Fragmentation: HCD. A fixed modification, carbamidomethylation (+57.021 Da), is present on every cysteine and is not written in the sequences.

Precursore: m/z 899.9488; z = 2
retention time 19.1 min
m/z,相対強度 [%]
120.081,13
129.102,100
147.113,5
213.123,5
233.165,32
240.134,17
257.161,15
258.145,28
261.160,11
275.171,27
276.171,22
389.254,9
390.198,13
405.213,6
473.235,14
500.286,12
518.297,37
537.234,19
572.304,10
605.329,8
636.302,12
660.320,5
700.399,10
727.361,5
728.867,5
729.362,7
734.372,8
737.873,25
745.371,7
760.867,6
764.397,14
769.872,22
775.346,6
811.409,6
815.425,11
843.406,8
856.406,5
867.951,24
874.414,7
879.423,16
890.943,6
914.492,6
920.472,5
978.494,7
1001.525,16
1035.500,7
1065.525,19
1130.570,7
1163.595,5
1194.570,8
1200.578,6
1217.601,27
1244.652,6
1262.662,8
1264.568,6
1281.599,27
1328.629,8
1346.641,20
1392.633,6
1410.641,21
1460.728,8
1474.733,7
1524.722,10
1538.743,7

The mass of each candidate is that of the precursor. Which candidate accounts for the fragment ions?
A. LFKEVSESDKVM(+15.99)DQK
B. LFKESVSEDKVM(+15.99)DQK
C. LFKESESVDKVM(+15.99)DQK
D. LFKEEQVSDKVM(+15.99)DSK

C fits best. b and y ions matched: 20 for A, 22 for B, 25 for C and 9 for D.

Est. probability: 0.99
Assigned peaks: {"y1": 147.113, "y2": 275.171, "y3": 390.198, "y4": 537.234, "y5": 636.302, "y6": 764.397, "y7": 879.423, "y8": 978.494, "y9": 1065.525, "y10": 1194.570, "y11": 1281.599, "y12": 1410.641, "y13": 1538.743, "y13^2+": 769.872, "y14^2+": 843.406, "b2": 261.160, "b3": 389.254, "b4": 518.297, "b5": 605.329, "b6": 734.372, "b8": 920.472, "b9": 1035.500, "b10": 1163.595, "b11": 1262.662, "b13": 1524.722, "y1-H2O": 129.102, "y2-H2O": 257.161, "y2-NH3": 258.145, "y4-CH4SO": 473.235, "y5-CH4SO": 572.304, "y6-CH4SO": 700.399, "y7-CH4SO": 815.425, "y8-CH4SO": 914.492, "y9-CH4SO": 1001.525, "y10-CH4SO": 1130.570, "y11-CH4SO": 1217.601, "y11-NH3": 1264.568, "y12-CH4SO": 1346.641, "y12-H2O": 1392.633, "y13-CH4SO": 1474.733, "y13-CH4SO^2+": 737.873, "y13-H2O^2+": 760.867, "y14-CH4SO^2+": 811.409, "b4-H2O": 500.286, "b11-H2O": 1244.652, "b13-CH4SO": 1460.728, "a2": 233.165, "p-CH4SO^2+": 867.951, "p-H2O^2+": 890.943, "int(FK)": 276.171, "int(FKE)": 405.213, "imm F": 120.081}